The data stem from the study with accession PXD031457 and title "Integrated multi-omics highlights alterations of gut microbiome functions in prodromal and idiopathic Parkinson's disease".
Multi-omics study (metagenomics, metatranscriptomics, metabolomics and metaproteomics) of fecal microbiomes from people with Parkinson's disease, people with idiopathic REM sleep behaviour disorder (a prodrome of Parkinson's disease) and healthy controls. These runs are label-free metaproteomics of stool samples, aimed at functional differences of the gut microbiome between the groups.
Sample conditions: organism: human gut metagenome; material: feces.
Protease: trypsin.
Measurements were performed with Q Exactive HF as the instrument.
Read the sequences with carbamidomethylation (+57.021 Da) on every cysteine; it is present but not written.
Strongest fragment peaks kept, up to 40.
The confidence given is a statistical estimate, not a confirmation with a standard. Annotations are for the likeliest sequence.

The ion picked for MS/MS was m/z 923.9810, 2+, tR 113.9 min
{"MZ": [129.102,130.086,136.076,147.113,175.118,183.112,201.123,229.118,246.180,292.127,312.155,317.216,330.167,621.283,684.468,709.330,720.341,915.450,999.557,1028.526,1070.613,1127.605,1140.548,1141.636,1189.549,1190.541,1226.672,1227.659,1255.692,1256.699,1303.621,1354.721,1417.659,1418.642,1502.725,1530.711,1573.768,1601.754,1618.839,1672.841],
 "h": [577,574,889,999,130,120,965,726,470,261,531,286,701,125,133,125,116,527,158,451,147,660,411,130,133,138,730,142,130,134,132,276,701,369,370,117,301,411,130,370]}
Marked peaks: y1-H2O+ = 129.102, y1-NH3+ = 130.086, immonium Y = 136.076, y1+ = 147.113, a2+ = 201.123, b2+ = 229.118, y2+ = 246.180, internal-YQ = 292.127, b3-H2O+ = 312.155, y3+ = 317.216, b3+ = 330.167, b5+ = 621.283, b6+ = 720.341, y8+ = 915.450, y9+ = 1028.526, y10+ = 1127.605, b10+ = 1140.548, y11+ = 1226.672, y11+ M+1 = 1227.659, b11+ = 1303.621, y12+ = 1354.721, b12+ = 1417.659, b12+ M+1 = 1418.642, a13+ = 1502.725, b13+ = 1530.711, a14+ = 1573.768, b14+ = 1601.754, y14+ = 1618.839
Proposed peptide: DLTYQVVLGEYNLAVK plus a sodium ion in place of a proton (+21.982 Da), site not determined 0.90